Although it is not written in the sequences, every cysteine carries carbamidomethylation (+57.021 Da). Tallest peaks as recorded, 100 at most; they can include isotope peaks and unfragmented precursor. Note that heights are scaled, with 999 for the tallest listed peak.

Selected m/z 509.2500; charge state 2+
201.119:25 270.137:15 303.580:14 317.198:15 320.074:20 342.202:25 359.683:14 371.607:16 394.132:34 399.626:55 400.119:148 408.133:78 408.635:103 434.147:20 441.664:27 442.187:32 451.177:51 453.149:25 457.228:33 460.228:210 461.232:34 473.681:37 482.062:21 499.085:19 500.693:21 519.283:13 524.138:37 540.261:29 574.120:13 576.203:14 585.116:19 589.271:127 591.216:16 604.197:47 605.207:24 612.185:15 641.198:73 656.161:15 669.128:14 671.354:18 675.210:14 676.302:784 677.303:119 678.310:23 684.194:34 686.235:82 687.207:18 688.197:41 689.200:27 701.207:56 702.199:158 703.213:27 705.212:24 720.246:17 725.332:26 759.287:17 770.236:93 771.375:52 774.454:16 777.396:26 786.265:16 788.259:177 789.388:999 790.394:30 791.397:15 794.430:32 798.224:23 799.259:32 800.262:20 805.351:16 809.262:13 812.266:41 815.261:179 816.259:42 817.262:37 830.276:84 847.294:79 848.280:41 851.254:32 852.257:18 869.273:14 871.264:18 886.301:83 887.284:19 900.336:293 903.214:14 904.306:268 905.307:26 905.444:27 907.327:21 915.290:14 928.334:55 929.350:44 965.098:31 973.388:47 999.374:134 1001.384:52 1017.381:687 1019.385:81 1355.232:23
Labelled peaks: 460.228 [y4]; 589.271 [y5 +E]; 676.302 [y6 +S]; 789.388 [y7 +L]; 342.202 [b3 +DIL]; 771.375 [y7-H2O]; 540.261 [b5-H2O]; 201.119 [a2]; 461.232 [y4 isotope]; 677.303 [y6 isotope]; 678.310 [y6 2nd isotope]; 790.394 [y7 isotope]; 791.397 [y7 2nd isotope]
Potential peptides: {"DILSEPGMR": "near certain"}
PTMs: none; Calculated mass: 1016.4961 Da; Bonds covered: 4 of 8; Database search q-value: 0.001; Measured neutral mass: 1016.485 Da; Residues the ladder does not order: D1-I2, P6-R9

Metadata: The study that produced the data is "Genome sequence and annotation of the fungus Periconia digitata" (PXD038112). The sample is from Periconia digitata. Recorded for this sample: strain: Y3 (CNCM I-4278); material: mycelium. Enzyme: trypsin. The instrument was timsTOF Pro.